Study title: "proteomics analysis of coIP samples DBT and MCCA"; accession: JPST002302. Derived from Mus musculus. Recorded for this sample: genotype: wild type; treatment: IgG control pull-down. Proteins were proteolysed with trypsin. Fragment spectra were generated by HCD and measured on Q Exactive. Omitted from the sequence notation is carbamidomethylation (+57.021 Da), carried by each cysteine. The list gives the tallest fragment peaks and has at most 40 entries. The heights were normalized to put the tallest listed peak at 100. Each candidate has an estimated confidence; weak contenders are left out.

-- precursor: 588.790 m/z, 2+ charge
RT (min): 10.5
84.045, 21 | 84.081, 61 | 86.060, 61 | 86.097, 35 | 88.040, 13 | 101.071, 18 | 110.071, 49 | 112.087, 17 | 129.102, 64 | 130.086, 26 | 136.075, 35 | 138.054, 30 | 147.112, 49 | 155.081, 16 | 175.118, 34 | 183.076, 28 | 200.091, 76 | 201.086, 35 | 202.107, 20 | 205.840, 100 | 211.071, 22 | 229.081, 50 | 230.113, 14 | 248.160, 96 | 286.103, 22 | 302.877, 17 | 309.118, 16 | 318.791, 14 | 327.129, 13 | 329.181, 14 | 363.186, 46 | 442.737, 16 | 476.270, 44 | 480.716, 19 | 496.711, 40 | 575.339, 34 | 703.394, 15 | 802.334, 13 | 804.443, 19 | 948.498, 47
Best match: (+42.01)-ADGSTQVIDTK
P(correct): 85%
Lower-ranked matches: none of these 15%
Modified residues: acetylation on the N-terminus
Elemental formula: C48H81N13O21
Monoisotopic mass: 1175.5670 Da
Explained intensity: 59%
Bond coverage: 9 of 10
Protein: Dihydrolipoyl dehydrogenase, mitochondrial (Dld, O08749)
Residues: 167-177
Observed mass: 1175.565 Da
Order not shown by the fragments: A1-D2
Ions assigned: 147.112 -> y1, 248.160 -> y2, 363.186 -> y3, 476.270 -> y4, 575.339 -> y5, 703.394 -> y6, 804.443 -> y7, 948.498 -> y9, 229.081 -> b2, 286.103 -> b3, 129.102 -> y1-H2O, 130.086 -> y1-NH3, 211.071 -> b2-H2O, 86.060 -> a1, 201.086 -> a2, 230.113 -> internal-TQ, 329.181 -> internal-TQV, 84.045 -> immonium Q-NH3, 84.081 -> immonium K-NH3, 86.097 -> immonium L/I, 88.040 -> immonium D, 101.071 -> immonium Q